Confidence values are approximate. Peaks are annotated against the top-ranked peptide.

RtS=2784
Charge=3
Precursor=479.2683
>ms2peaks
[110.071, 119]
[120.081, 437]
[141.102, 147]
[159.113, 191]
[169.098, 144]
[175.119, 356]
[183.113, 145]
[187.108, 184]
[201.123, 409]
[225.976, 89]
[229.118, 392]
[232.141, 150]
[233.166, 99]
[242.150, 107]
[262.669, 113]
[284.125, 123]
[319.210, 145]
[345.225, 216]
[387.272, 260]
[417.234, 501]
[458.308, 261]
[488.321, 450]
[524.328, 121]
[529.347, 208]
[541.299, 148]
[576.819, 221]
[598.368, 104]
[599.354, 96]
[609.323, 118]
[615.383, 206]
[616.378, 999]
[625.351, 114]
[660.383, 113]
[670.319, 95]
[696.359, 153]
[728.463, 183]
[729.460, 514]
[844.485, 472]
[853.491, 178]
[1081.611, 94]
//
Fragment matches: [(175.119, "y1"), (387.272, "y3"), (524.328, "y4"), (262.669, "y4++"), (319.210, "y5++"), (853.491, "y7"), (1081.611, "y9"), (541.299, "y9++"), (576.819, "y10++"), (625.351, "y11++"), (417.234, "y11+++"), (187.108, "b2"), (169.098, "b2-H2O"), (159.113, "a2"), (284.125, "PAD internal"), (110.071, "imm(H)")]
First choice: VSPADLTDLHVIR
Reliability: 99%
Mods: none
Theoretical neutral mass: 1434.7831 Da
Observed mass: 1434.783 Da
Order taken from the database: V1-S2, D5-L6, T7-D8, V11-I12
Probable second peptide in the scan: LDLQTVLR, charge 2, m/z 479.29; its peaks: b2 229.118, y4 488.321, y5 616.378, y6 729.460, y7 844.485

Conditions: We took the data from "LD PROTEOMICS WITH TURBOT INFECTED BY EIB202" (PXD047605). This sample is of Scophthalmus maximus origin. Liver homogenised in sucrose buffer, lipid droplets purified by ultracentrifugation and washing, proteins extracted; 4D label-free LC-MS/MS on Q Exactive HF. The proteins had been digested by trypsin. MS2 spectra: HCD, acquired on Q Exactive HF.